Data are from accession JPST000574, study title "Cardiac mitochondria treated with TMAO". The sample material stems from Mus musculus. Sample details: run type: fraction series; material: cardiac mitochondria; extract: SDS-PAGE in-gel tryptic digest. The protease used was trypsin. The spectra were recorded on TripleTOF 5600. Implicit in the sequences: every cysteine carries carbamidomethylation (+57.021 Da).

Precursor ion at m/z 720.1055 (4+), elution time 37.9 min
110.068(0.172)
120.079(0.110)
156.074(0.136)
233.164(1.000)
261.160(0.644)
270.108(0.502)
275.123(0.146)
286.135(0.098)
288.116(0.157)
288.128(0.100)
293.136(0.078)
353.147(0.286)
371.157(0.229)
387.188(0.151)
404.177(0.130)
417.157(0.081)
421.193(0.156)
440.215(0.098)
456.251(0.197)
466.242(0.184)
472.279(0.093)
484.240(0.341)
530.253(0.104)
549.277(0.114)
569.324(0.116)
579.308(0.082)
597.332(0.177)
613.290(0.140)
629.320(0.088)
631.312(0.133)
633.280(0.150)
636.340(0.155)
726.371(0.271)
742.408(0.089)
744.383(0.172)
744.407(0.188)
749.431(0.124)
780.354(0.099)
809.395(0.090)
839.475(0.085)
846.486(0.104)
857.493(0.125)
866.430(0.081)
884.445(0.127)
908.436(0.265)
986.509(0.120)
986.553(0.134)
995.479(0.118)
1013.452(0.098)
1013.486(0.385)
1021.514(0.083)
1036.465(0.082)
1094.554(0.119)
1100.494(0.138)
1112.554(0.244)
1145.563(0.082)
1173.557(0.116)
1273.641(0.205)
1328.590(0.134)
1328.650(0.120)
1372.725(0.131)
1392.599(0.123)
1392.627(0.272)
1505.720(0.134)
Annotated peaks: 156.074 -> y1 | 293.136 -> y2 | 421.193 -> y3 | 633.280 -> y5 | 780.354 -> y6 | 1392.599 -> y11 | 1505.720 -> y12 | 261.160 -> b2 | 530.253 -> b5 | 631.312 -> b6 | 744.383 -> b7 | 857.493 -> b8 | 986.509 -> b9 | 1273.641 -> b12 | 1372.725 -> b13 | 275.123 -> y2-H2O | 613.290 -> b6-H2O | 726.371 -> b7-H2O | 839.475 -> b8-H2O | 233.164 -> a2 | 270.108 -> int(PGD) | 371.157 -> int(PGDT) | 387.188 -> int(GDTI) | 484.240 -> int(PGDTI) | 120.079 -> F immonium
Peptide: IFPGDTILETGEVIPPM(ox)RDFPDQHH (very high, 99%)
Modifications: oxidation on M17
Precursor mass error: +4.4 ppm
Measured neutral mass: 2876.393 Da
Order taken from the database: I1-F2, P3-D5, T10-E12, P15-D19, P21-D22